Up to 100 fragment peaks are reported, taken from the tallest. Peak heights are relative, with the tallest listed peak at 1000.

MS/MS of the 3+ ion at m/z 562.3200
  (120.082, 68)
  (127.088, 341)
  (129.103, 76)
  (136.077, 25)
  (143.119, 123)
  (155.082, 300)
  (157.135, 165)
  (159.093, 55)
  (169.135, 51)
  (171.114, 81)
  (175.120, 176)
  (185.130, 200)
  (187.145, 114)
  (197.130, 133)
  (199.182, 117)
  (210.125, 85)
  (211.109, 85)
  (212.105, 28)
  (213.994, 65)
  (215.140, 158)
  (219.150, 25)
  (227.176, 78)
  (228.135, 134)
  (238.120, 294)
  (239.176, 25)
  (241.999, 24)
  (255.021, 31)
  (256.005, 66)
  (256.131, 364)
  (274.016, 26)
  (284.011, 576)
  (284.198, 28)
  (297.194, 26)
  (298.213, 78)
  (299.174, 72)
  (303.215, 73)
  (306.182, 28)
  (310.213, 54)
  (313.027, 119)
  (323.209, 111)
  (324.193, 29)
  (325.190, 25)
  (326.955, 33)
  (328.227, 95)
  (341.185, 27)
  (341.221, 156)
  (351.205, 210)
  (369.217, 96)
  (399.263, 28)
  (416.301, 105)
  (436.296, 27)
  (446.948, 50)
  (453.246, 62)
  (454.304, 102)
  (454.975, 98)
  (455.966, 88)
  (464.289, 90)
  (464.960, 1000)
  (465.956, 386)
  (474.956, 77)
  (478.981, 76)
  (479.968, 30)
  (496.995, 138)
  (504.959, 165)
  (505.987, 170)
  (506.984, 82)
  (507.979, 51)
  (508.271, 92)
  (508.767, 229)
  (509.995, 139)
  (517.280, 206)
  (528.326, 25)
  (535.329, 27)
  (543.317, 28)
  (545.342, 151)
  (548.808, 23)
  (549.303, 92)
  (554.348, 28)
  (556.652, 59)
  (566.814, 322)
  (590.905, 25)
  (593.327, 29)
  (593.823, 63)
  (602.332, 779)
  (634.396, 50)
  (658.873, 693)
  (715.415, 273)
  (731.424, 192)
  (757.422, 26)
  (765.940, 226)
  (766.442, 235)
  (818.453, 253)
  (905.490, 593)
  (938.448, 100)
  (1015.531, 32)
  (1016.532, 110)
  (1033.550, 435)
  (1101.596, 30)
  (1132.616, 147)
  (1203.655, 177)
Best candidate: GPTLIAVQSSWELKR
ID confidence: high
Modifications: none
Chemical formula: C76H125N21O22
Calculated mass: 1683.9308 Da
Mass error: +4.4 ppm
Intensity explained: 66%
Order not shown by the fragments: none
Ions assigned: 127.088: a(2)+; 143.119: internal-AV-CO; 155.082: b(2)+; 157.135: internal-IA-CO; 159.093: immonium W; 171.114: internal-AV; 175.120: y(1)+; 185.130: internal-IA; 187.145: internal-TL-CO; 197.130: internal-TL-H2O; 199.182: internal-LI-CO; 215.140: internal-TL; 227.176: internal-LI; 228.135: a(3)+; 238.120: b(3)-H2O+; 256.131: b(3)+; 284.198: internal-IAV; 298.213: internal-LIA; 299.174: internal-AVQ; 303.215: y(2)+; 310.213: internal-TLI-H2O; 328.227: internal-TLI; 341.221: a(4)+; 351.205: b(4)-H2O+; 369.217: b(4)+; 399.263: internal-TLIA; 416.301: y(3)+; 453.246: y(7)++; 464.289: b(5)-H2O+; 508.271: y(8)-H2O++; 508.767: y(8)-NH3++; 517.280: y(8)++; 535.329: b(6)-H2O+; 543.317: y(14)+++; 545.342: y(4)+; 566.814: y(9)++; 593.327: y(10)-H2O++; 593.823: y(10)-NH3++; 602.332: y(10)++; 634.396: b(7)-H2O+; 658.873: y(11)++; 715.415: y(12)++; 731.424: y(5)+; 757.422: y(13)-NH3++; 765.940: y(13)++; 766.442: y(13)++ M+1; 818.453: y(6)+; 905.490: y(7)+; 1015.531: y(8)-H2O+; 1033.550: y(8)+; 1132.616: y(9)+; 1203.655: y(10)+

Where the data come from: Sample organism: Homo sapiens. Protein digestion was performed with trypsin. Precursor fragmentation: HCD.